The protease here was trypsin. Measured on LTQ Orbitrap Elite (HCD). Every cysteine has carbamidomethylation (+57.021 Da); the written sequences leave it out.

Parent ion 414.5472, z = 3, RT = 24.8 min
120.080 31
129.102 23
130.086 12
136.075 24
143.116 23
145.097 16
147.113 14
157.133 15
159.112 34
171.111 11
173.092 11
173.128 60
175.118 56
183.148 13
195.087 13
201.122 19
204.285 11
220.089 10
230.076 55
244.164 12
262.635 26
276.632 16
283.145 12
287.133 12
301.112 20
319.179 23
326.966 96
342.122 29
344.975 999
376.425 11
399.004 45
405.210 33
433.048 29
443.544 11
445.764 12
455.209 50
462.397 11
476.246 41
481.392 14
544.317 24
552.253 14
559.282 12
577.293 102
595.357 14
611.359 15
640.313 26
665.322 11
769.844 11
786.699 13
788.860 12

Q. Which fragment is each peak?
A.
| m/z | ion |
|---|---|
| 175.118 | y1 |
| 195.087 | b2 |
| 276.632 | b5 2+ |
| 287.133 | y2-NH3 |
| 342.122 | b3 |
| 405.210 | y3 |
| 455.209 | b4 |
| 476.246 | y4 |
| 552.253 | b5 |
| 559.282 | y5-H2O |
| 577.293 | y5 |

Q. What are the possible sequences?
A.
1) GHM(ox)LPITATER, probability 0.99